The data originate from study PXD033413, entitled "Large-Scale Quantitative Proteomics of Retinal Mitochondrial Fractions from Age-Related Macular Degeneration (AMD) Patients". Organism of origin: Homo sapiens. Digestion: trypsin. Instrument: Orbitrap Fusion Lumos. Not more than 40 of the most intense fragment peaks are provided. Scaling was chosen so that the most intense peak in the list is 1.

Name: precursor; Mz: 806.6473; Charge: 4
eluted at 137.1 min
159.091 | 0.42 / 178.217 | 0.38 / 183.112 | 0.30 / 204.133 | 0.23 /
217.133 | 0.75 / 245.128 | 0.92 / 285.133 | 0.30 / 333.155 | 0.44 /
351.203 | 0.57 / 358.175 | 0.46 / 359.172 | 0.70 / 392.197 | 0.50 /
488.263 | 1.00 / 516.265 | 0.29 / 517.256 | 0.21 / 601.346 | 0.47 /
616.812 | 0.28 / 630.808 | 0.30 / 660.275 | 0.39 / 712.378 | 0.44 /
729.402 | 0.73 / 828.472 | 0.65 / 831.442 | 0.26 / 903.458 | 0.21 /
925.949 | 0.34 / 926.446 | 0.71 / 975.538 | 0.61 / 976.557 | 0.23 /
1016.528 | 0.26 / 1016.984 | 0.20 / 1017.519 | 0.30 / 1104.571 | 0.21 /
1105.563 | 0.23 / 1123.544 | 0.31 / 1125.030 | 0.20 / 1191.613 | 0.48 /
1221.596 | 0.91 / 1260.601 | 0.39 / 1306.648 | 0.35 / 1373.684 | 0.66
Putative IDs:
  [Gln->pyro-Glu]-QVFGQTTIHQHIPFNWDSEFVQLHFGK 99%
Modified residues: cyclisation to pyroglutamate on the N-terminus; Theoretical neutral mass: 3222.5676 Da; Bond coverage: 14 of 26; Observed mass: 3222.560 Da; Residues the ladder does not order: Q1-F3, G4-Q10, P13-W16, G26-K27
Assignments: 159.091 = Imm-W, 183.112 = a2, 204.133 = y2, 217.133 = internal-PF-CO, 245.128 = internal-PF, 285.133 = internal-HF, 333.155 = internal-FGQ, 351.203 = y3, 358.175 = b3, 359.172 = internal-PFN, 488.263 = y4, 516.265 = internal-IHQH, 601.346 = y5, 630.808 = b11++, 660.275 = internal-PFNWD, 712.378 = y6-NH3, 729.402 = y6, 828.472 = y7, 925.949 = y15++, 926.446 = y15++ iso1, 975.538 = y8, 1016.984 = b17++, 1104.571 = y9, 1123.544 = b10, 1125.030 = b19++, 1191.613 = y10, 1260.601 = b11, 1306.648 = y11, 1373.684 = b12